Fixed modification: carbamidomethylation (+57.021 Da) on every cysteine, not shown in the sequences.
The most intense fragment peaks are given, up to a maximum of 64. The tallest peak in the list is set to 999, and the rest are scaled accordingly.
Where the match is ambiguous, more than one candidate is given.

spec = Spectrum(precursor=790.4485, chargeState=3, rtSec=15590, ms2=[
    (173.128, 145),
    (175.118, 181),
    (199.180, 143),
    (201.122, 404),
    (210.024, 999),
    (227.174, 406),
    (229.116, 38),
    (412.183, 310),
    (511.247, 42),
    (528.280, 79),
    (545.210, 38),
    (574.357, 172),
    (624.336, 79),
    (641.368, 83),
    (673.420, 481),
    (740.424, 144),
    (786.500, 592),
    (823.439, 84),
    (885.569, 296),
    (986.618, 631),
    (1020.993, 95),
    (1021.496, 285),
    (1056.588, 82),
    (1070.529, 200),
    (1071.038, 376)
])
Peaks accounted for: y10 (986.62) | y8 (786.50) | y7 (673.42) | y2-NH3 (201.12) | b5-NH3 (412.18) | y9 (885.57) | y6 (574.36) | b8 (740.42) | b7 (641.37) | b6 (528.28) | b7-NH3 (624.34) | b6-NH3 (511.25)
Putative IDs:
1. QATGAVLVTVDNDVTVLVTVVGAK (90%)
PTMs: none | Elemental formula: C104H181N27O35 | Calculated monoisotopic mass: 2368.3213 Da | Mass error: +1.0 ppm | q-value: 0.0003 | Source protein: Polyribonucleotide nucleotidyltransferase (pnp, Q88DW0) | Position in protein: 25-48 | Taxon: Pseudomonas putida | Measured neutral mass: 2368.324 Da

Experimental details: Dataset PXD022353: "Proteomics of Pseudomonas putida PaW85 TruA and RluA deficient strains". The material is from Pseudomonas putida KT2440. Experimental condition: strain: PaW85 (KT2440 isogenic); material: whole cells; genotype: rluA deletion; medium: M9 glucose + casamino acids; time: mid-log phase. Protein digestion was performed with trypsin. The instrument was LTQ Orbitrap XL.